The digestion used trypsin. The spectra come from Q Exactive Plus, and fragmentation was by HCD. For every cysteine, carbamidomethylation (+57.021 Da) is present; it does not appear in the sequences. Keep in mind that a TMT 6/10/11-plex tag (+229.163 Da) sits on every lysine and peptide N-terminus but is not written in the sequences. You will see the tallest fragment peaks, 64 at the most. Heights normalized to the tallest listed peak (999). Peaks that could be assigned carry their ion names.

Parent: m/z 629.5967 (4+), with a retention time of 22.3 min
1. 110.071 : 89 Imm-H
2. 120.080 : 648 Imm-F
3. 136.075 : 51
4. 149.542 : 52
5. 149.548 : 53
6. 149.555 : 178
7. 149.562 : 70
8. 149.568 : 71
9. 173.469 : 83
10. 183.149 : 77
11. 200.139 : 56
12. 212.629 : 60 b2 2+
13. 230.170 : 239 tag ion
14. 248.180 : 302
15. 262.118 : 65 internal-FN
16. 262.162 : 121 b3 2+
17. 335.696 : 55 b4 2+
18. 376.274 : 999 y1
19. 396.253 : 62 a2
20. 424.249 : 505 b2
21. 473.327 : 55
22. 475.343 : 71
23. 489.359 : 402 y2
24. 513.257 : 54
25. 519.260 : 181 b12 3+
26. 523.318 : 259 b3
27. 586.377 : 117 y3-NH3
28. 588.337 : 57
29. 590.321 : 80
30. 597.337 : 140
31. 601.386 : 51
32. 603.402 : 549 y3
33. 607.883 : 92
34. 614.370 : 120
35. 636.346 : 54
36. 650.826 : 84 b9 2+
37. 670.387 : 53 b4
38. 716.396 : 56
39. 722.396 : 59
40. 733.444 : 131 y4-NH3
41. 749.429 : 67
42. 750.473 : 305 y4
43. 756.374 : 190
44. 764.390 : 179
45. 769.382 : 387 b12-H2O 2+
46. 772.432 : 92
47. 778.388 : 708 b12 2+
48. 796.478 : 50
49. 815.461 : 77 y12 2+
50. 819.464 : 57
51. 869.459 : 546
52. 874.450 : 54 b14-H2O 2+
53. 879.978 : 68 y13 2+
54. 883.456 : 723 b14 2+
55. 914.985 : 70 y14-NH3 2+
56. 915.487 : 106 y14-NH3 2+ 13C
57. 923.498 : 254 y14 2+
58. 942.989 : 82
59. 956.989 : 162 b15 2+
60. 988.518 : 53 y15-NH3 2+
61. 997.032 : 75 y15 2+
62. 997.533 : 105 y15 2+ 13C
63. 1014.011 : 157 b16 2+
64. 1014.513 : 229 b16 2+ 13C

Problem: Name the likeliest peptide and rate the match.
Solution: GHVFSEEQ[Deamidated]RPGTPLFNIK
ID confidence: very likely